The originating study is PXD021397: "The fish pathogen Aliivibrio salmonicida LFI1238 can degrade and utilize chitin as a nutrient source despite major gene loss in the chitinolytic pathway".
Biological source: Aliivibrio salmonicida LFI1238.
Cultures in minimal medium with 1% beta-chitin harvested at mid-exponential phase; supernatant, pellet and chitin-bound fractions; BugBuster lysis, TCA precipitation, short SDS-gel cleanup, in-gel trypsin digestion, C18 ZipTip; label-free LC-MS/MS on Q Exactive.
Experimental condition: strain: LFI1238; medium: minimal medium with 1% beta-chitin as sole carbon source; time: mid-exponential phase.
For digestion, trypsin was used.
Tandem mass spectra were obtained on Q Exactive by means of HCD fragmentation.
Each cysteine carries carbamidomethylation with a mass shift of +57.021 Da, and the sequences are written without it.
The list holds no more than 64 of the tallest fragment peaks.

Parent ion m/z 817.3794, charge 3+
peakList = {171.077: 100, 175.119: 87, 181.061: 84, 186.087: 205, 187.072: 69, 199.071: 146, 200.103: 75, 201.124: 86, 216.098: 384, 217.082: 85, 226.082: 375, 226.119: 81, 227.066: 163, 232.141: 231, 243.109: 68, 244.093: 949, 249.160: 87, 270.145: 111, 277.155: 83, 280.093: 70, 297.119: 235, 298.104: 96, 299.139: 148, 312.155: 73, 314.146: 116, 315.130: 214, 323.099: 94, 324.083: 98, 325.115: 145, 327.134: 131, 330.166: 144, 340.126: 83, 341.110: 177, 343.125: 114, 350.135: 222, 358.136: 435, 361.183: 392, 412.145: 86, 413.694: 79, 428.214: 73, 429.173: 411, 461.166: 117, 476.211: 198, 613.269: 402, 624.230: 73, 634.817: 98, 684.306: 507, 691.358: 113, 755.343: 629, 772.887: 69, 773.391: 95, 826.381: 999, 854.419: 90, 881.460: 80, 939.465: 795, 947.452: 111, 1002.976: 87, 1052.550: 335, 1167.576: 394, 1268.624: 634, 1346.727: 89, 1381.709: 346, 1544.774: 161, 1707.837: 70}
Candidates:
#1 NENAQGEYYLTDIIAAAHDEGR [confident]
Elemental formula: C104H156N30O39
Calculated monoisotopic mass: 2449.1146 Da
Precursor mass error: +0.7 ppm
Cleavages seen: 19 of 21
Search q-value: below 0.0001
From protein: Bifunctional protein GlmU (glmU, B6EHG2)
Location: 186-207
Observed mass: 2449.116 Da
Ions assigned:
175.119 y1
186.087 int NA
187.072 int GE
199.071 int TD-H2O
200.103 int AQ
216.098 a2
217.082 int TD
226.082 b2-H2O
227.066 b2-NH3
232.141 y2
244.093 b2
249.160 int YL-CO
277.155 int YL
297.119 int ENA-H2O
299.139 int YY-CO
312.155 int LTD-H2O
314.146 int NAQ
315.130 int ENA
327.134 int YY
330.166 int LTD
340.126 b3-H2O
341.110 b3-NH3
350.135 int GEY
358.136 b3
361.183 y3
412.145 b4-NH3
413.694 y8²⁺
429.173 b4
476.211 y4
613.269 y5
634.817 y12²⁺
684.306 y6
691.358 y13²⁺
755.343 y7
772.887 y14²⁺
773.391 y14²⁺ iso1
826.381 y8
854.419 y15²⁺
939.465 y9
947.452 y17²⁺
1002.976 y18-NH3²⁺
1052.550 y10
1167.576 y11
1268.624 y12
1381.709 y13
1544.774 y14
1707.837 y15